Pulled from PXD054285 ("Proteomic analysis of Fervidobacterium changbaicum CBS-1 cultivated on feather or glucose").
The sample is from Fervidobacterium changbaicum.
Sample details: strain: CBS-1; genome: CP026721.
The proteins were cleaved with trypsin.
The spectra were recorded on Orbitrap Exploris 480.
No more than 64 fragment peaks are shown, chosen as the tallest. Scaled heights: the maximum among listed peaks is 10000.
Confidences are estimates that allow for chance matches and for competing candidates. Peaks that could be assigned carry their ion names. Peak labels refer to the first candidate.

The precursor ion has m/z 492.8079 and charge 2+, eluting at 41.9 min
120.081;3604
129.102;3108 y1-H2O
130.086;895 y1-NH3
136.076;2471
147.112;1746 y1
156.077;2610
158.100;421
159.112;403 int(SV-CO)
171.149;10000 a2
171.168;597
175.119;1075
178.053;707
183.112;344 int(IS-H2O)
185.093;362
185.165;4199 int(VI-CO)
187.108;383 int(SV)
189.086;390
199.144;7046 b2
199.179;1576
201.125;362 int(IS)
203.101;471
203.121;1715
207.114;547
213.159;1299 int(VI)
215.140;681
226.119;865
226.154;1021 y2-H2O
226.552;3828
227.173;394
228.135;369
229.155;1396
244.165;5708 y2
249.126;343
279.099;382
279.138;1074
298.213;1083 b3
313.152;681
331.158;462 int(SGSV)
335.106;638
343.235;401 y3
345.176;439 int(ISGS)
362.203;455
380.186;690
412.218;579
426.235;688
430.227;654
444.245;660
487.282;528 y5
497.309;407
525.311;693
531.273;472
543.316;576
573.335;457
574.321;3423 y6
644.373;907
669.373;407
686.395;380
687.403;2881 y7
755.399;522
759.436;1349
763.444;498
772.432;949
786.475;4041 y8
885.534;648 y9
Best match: VVVISGSVPK (very high)
Modifications: none | Elemental formula: C45H81N11O13 | Error: -0.3 ppm | Explained intensity: 57% | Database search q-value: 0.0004 | Protein's organism: Fervidobacterium changbaicum | Observed mass: 983.601 Da | Order taken from the database: G6-S7